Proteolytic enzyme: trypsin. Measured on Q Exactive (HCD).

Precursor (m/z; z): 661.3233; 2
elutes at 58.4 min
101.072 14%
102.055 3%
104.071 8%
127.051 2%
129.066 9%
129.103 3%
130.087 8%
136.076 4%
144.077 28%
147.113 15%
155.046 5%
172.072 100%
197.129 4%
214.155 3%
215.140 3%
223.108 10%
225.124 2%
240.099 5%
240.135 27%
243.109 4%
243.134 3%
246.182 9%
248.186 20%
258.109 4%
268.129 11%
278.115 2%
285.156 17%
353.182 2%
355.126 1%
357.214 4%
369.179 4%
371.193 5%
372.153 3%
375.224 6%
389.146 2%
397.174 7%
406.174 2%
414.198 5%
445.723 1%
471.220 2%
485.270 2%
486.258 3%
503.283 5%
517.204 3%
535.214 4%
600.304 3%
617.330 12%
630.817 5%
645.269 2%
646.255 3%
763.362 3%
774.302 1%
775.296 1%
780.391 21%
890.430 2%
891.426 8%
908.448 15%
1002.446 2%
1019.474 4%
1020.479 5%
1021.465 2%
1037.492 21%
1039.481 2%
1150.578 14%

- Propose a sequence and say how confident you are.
  [+43.0058]-QIEQYNQEVK 0.85; alternatively another sequence or form 0.15

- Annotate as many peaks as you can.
  101.072 -> immonium Q; 102.055 -> immonium E; 129.103 -> y1-H2O; 130.087 -> y1-NH3; 136.076 -> immonium Y; 144.077 -> a1; 147.113 -> y1; 172.072 -> b1; 215.140 -> int IE-CO; 225.124 -> int IE-H2O; 240.099 -> int EQ-H2O; 243.109 -> int NQ; 243.134 -> int IE; 246.182 -> y2; 258.109 -> int EQ; 268.129 -> b2-NH3; 278.115 -> int YN; 285.156 -> b2; 353.182 -> int IEQ-H2O; 357.214 -> y3-H2O; 371.193 -> int IEQ; 372.153 -> int NQE; 375.224 -> y3; 397.174 -> b3-NH3; 406.174 -> int QYN; 414.198 -> b3; 445.723 -> y7-H2O++; 471.220 -> int NQEV; 485.270 -> y4-H2O; 486.258 -> y4-NH3; 503.283 -> y4; 535.214 -> int EQYN; 600.304 -> y5-NH3; 617.330 -> y5; 763.362 -> y6-NH3; 780.391 -> y6; 891.426 -> y7-NH3; 908.448 -> y7; 1019.474 -> y8-H2O; 1020.479 -> y8-H2O M+1; 1037.492 -> y8; 1150.578 -> y9

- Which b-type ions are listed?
  b1, b2 and b3.